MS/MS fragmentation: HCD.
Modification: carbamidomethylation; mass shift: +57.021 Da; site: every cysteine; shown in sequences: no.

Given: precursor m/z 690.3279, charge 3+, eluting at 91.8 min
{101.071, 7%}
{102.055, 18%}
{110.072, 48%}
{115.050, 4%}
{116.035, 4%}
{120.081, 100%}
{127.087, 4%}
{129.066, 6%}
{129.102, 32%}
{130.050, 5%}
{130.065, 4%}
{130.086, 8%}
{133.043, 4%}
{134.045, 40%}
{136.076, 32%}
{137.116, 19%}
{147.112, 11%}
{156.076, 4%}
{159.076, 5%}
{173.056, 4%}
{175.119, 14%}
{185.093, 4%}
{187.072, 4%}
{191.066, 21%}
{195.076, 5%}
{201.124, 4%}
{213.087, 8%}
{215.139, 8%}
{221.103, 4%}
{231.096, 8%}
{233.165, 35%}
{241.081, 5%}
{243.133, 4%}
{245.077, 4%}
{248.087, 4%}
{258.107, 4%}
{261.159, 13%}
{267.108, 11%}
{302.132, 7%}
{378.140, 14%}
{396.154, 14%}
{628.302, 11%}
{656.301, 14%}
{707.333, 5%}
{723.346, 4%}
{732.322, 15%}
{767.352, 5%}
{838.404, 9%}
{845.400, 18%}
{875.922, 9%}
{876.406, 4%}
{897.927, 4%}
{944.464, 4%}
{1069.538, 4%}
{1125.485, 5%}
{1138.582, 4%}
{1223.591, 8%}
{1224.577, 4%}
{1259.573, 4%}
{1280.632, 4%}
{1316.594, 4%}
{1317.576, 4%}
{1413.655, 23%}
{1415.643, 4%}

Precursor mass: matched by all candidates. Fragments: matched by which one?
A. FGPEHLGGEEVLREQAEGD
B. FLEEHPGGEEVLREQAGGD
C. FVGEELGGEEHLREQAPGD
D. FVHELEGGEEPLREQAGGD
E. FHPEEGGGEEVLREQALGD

The answer is B. Tally of matched b and y ions: 2 for A, 14 for B, 2 for C, 7 for D and 2 for E.

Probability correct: 99%
Peak identities: 101.071 imm. Q, 102.055 imm. E, 110.072 imm. H, 115.050 internal GG, 116.035 y1-H2O, 120.081 imm. F, 129.066 internal AG, 134.045 y1, 159.076 internal GE-CO, 173.056 y2-H2O, 187.072 internal GE, 191.066 y2, 215.139 internal LE-CO, 233.165 a2, 243.133 internal LE, 248.087 y3, 258.107 internal EQ, 261.159 b2, 267.108 internal EH, 656.301 b5, 707.333 y14²⁺, 732.322 y7, 767.352 y15-NH3²⁺, 845.400 y8, 875.922 b15²⁺, 944.464 y9, 1125.485 b10, 1259.573 y12, 1316.594 y13, 1413.655 y14